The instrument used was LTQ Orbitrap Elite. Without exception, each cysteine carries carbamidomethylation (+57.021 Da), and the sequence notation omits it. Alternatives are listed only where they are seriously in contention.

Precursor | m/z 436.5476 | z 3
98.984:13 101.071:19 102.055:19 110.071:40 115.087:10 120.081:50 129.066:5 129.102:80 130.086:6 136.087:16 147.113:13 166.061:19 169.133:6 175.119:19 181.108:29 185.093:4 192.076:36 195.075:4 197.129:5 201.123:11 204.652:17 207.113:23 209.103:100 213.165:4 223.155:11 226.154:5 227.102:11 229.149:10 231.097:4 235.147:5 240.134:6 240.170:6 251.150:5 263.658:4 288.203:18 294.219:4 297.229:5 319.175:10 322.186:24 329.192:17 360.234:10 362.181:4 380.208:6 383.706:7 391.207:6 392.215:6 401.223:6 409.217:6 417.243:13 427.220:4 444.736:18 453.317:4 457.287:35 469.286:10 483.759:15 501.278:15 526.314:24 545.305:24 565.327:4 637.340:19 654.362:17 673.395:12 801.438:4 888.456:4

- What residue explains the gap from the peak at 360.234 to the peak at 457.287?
  The gap is 97.053, which matches proline (P), residue mass 97.053.

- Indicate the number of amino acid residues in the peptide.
  11 residues.

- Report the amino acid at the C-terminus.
  Lysine, symbol K.

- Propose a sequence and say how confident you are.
  AHISFQS[+79.9663]PGRK
Confidence in the match: confident

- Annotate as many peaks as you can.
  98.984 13 ?
101.071 19 Imm-Q
102.055 19 ?
110.071 40 Imm-H
115.087 10 ?
120.081 50 Imm-F
129.066 5 ?
129.102 80 y1-18
130.086 6 y1-17
136.087 16 ?
147.113 13 y1
166.061 19 ?
169.133 6 ?
175.119 19 ?
181.108 29 a2
185.093 4 ?
192.076 36 ?
195.075 4 ?
197.129 5 ?
201.123 11 internal IS
204.652 17 ?
207.113 23 ?
209.103 100 b2
213.165 4 ?
223.155 11 internal HI-28
226.154 5 ?
227.102 11 ?
229.149 10 y4^2
231.097 4 ?
235.147 5 ?
240.134 6 ?
240.170 6 ?
251.150 5 internal HI
263.658 4 y5-98^2
288.203 18 ?
294.219 4 ?
297.229 5 ?
319.175 10 ?
322.186 24 b3
329.192 17 ?
360.234 10 y3
362.181 4 ?
380.208 6 ?
383.706 7 ?
391.207 6 b4-18
392.215 6 ?
401.223 6 y7-98^2
409.217 6 b4
417.243 13 ?
427.220 4 ?
444.736 18 y8-98^2
453.317 4 ?
457.287 35 y4
469.286 10 ?
483.759 15 ?
501.278 15 y9-98^2
526.314 24 y5-98
545.305 24 ?
565.327 4 ?
637.340 19 ?
654.362 17 y6-98
673.395 12 ?
801.438 4 y7-98
888.456 4 ?

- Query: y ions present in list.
  y1, y3 and y4.

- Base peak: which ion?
  m/z 209.103, ion b2, the first 2 residues (AH), charge 1+.

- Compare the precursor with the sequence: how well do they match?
  Against the calculated m/z of 436.5467, the error is +2.0 ppm.

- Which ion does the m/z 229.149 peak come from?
  m/z 229.149 represents y4^2, namely the last 4 residues (PGRK), charge 2+.